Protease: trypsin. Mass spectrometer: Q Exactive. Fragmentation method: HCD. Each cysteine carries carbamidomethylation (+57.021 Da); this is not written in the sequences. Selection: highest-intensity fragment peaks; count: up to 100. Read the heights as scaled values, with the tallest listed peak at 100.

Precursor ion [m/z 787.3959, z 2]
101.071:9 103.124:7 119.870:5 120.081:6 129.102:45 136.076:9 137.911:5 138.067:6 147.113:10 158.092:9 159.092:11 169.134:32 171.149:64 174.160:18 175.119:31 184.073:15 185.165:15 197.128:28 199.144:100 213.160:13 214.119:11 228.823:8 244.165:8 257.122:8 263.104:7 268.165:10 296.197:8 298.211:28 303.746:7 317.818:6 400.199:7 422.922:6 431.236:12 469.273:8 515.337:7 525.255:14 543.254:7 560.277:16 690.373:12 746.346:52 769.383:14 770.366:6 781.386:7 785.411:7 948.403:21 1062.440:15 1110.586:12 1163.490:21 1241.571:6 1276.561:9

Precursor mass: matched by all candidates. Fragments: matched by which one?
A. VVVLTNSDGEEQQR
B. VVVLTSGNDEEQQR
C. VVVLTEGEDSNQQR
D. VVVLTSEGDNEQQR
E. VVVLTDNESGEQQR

Candidate A, VVVLTNSDGEEQQR. In terms of matched b and y ions, the counts are 10 for A, 8 for B, 7 for C, 8 for D and 8 for E.

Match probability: 0.99
Matched peaks: 101.07 imm. Q, 158.09 y1-NH3, 171.15 a2, 175.12 y1, 185.17 internal VL-CO, 199.14 b2, 213.16 internal VL, 257.12 internal QQ, 298.21 b3, 431.24 y3, 543.25 y4-NH3, 560.28 y4, 746.35 y6, 948.40 y8, 1062.44 y9, 1163.49 y10, 1276.56 y11